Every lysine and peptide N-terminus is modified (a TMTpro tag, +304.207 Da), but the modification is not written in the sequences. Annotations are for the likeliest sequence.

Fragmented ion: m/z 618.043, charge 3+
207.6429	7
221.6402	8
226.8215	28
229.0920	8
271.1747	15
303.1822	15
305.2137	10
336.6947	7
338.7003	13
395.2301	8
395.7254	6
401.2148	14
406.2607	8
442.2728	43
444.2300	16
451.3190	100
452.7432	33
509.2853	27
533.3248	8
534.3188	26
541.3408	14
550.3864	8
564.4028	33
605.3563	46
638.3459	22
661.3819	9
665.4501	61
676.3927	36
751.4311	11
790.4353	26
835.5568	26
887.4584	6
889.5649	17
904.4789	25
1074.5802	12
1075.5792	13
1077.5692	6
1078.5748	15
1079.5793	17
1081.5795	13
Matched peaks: 451.3190 is y1 | 564.4028 is y2 | 665.4501 is y3 | 835.5568 is y5 | 406.2607 is b1 | 534.3188 is b2 | 605.3563 is b3 | 676.3927 is b4 | 790.4353 is b5 | 904.4789 is b6 | 1074.5802 is b8 | 887.4584 is b6-NH3 | 229.0920 is internal NN | 305.2137 is tag ion | 1075.5792 is b8+i
Leading candidate: TQAANNLGITIK
Est. probability: 0.99
Molecular formula: C69[13C]14H144N18[15N]4O24 | Monoisotopic mass: 1851.1075 Da | Explained intensity: 53% | Bond coverage: 11 of 11 | Neutral mass: 1851.107 Da | Order not fixed by the main ion series: none

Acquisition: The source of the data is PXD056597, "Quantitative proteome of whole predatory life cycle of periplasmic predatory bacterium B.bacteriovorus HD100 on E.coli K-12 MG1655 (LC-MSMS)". Sample organism: Bdellovibrio bacteriovorus HD100. Proteins were cut into peptides with trypsin. Instrument used: Orbitrap Fusion Lumos.